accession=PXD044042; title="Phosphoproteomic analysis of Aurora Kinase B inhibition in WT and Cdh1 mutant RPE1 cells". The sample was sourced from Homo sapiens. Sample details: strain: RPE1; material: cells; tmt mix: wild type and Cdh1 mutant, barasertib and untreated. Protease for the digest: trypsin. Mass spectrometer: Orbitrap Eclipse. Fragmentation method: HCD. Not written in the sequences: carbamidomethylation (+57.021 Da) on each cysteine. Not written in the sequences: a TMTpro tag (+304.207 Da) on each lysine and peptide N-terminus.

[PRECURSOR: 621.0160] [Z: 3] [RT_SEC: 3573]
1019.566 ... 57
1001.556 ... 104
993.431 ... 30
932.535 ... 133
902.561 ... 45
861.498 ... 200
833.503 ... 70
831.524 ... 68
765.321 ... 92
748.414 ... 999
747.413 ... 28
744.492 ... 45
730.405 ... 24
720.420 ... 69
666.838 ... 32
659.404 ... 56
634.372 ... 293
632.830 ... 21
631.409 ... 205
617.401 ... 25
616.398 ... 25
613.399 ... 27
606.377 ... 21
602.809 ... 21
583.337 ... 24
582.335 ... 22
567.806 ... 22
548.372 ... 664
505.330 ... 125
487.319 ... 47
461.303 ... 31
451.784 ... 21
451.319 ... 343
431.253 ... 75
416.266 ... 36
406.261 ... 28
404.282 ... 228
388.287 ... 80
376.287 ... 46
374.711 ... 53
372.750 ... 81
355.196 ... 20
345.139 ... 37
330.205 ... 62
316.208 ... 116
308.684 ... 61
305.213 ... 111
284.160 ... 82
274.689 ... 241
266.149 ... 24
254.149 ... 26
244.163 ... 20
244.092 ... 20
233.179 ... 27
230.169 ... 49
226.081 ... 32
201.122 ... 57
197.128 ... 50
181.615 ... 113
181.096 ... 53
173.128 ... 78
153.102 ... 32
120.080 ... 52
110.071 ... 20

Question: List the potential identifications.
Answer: VTENLASLT[Phospho]PK (firm, 99%)

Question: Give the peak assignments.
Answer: b_4 748.41; y_2 548.37; y_1 451.32; b_3 634.37; y_2²⁺ 274.69; b_1 404.28; y_3-H3PO4 631.41; b_5 861.50; b_6 932.54; b_2 505.33; y_3-H3PO4²⁺ 316.21; whole tag 305.21; b_7-H2O 1001.56; y_4-H3PO4²⁺ 372.75; int SL-CO 173.13; a_5 833.50; a_4 720.42; y_5-H3PO4 831.52; b_7 1019.57; int SL 201.12; b_2-H2O 487.32; a_1 376.29; y_4-H3PO4 744.49; y_6-H3PO4 902.56; int TEN 345.14; y_5-H3PO4²⁺ 416.27; int EN-H2O 226.08; b_4-H2O 730.41; a_3 606.38; y_6-H3PO4²⁺ 451.78; int EN 244.09